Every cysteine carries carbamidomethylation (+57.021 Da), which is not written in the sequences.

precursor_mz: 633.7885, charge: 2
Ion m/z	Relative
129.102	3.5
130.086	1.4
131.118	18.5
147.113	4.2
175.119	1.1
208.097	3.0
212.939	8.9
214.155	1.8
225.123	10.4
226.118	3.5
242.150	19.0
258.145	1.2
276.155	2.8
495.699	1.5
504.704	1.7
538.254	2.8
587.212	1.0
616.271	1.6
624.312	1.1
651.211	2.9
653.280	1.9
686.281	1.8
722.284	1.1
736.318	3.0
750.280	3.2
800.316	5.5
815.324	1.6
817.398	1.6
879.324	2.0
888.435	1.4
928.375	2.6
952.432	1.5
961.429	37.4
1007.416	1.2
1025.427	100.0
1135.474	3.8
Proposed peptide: IQPQM(+15.99)DM(+31.99)VEK (90%)
Calculated mass: 1265.5632 Da
Intensity explained: 82%
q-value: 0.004
From protein: Ketosamine-3-kinase (FN3KRP, Q9HA64)
Protein positions: 173-182
Neutral mass: 1265.562 Da
Interpreted peaks:
- y1-H2O, 129.102
- y1-NH3, 130.086
- y1, 147.113
- a2, 214.155
- b2-NH3, 225.123
- internal QP, 226.118
- b2, 242.150
- y2-H2O, 258.145
- y2, 276.155
- y8-NH3++, 504.704
- y4, 538.254
- internal PQM(+15.99)DM(+31.99), 651.211
- y5, 653.280
- y6-CH4SO, 736.318
- internal PQM(+15.99)DM(+31.99)V, 750.280
- y6, 800.316
- y7, 928.375
- y8-CH4SO, 961.429
- y8-H2O, 1007.416
- y8, 1025.427
- y9-H2O, 1135.474

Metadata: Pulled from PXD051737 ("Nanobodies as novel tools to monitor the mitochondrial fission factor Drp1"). The specimen is from Homo sapiens. Experimental condition: strain: U2OS; material: cell lysate pull-down (bound fraction); extract: nanotrap immunoprecipitation. The digestion used trypsin. What were the spectra measured on? Q Exactive HF. Multiply charged fragments may be listed at their singly charged m/z, since the data were charge-deconvoluted.